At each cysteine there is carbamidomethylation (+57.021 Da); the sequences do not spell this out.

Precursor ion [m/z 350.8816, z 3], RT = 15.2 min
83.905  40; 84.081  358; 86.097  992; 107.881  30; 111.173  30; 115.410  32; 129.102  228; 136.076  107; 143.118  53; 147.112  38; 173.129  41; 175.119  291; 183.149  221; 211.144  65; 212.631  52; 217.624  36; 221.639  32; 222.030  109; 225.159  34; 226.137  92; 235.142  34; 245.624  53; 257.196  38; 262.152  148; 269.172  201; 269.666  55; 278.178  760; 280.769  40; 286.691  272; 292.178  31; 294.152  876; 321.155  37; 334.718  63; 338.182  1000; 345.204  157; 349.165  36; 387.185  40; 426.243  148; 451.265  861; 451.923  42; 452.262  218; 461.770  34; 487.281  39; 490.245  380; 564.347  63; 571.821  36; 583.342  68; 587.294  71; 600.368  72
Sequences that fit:
  KKTEIIYR (prob. 99%)
Modified residues: none | Molecular formula: C48H83N13O13 | Monoisotopic mass: 1049.6233 Da | Explained intensity: 52% | Organism: Psylliodes chrysocephalus
Labelled peaks: 175.119 -> y1 +R, 338.182 -> y2 +Y, 451.265 -> y3 +I, 226.137 -> y3++, 564.347 -> y4 +I, 461.770 -> y7++ +KTE, 257.196 -> b2 +KK, 129.102 -> b2++, 487.281 -> b4 +TE, 600.368 -> b5 +I, 321.155 -> y2-NH3, 217.624 -> y3-NH3++, 235.142 -> b4-H2O++, 583.342 -> b5-NH3, 292.178 -> b5-NH3++, 345.204 -> p-NH3+++, 84.081 -> immonium K-NH3, 86.097 -> immonium L/I, 136.076 -> immonium Y

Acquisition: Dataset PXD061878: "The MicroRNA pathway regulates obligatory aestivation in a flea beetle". This sample is of Psylliodes chrysocephalus origin. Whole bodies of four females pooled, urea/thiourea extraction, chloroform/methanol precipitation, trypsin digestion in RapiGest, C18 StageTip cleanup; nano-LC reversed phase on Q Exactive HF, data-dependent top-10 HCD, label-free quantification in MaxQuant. Recorded for this sample: material: whole body, adult females (pool of 4). Proteins were proteolysed with trypsin. Fragmentation technique: HCD.